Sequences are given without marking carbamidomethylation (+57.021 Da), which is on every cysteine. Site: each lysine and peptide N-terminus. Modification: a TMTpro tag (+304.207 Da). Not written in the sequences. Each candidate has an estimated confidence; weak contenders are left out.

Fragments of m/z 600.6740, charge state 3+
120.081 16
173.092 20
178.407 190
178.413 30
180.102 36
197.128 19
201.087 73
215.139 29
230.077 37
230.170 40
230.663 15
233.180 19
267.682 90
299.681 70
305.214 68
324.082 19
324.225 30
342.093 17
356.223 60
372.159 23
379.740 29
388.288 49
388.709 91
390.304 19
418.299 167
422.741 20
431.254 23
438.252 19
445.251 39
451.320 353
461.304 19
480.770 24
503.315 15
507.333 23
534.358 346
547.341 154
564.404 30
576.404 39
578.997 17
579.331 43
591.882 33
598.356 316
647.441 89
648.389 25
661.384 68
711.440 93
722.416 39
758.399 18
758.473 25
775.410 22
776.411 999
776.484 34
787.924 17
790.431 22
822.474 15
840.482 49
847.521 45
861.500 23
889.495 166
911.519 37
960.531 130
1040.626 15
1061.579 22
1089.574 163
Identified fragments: {"173.092": "internal-AE-CO", "201.087": "internal-AE", "230.077": "internal-ND", "267.682": "y2-CH4SO 2+", "299.681": "y2 2+", "305.214": "cleaved tag", "324.225": "y3-CH4SO 2+", "356.223": "y3 2+", "390.304": "a1", "418.299": "b1", "451.320": "y1", "534.358": "y2-CH4SO", "547.341": "b2", "598.356": "y2", "647.441": "y3-CH4SO", "661.384": "b3", "711.440": "y3", "758.399": "b4-H2O", "776.411": "b4", "776.484": "y4-CH4SO", "822.474": "y4-H2O", "840.482": "y4", "847.521": "y5-CH4SO", "861.500": "a5", "889.495": "b5", "911.519": "y5", "960.531": "b6", "1061.579": "a7", "1089.574": "b7"}
Suggested sequence: LENDIAEIM(+15.99)K - high
Molecular formula: C66[13C]14H136N14[15N]4O25S
Theoretical neutral mass: 1798.9996 Da
Error: +0.3 ppm
Backbone bonds with an ion: 9 of 9

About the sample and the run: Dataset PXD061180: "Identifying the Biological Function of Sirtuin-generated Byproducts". organism=Homo sapiens. The study asks whether O-acetyl-ADP-ribose, a byproduct of sirtuin deacetylation, and related metabolites bind proteins. HCT116 cell lysates were treated with water or each metabolite, heated over a temperature gradient, and the soluble proteome was quantified in one TMTpro multiplex using a proteome integral solubility (PISA) assay. The runs are basic reversed-phase fractions of that single multiplex. Sample conditions: strain: HCT116; material: cell lysate; extract: soluble fraction after 48-58 °C heat gradient; multiplexed treatments: water control, O-acetyl-ADP-ribose, ADP-ribose, nicotinamide, NAD, AMP (1 mM each). Proteins were digested with trypsin. Acquired on Orbitrap Fusion Lumos with HCD.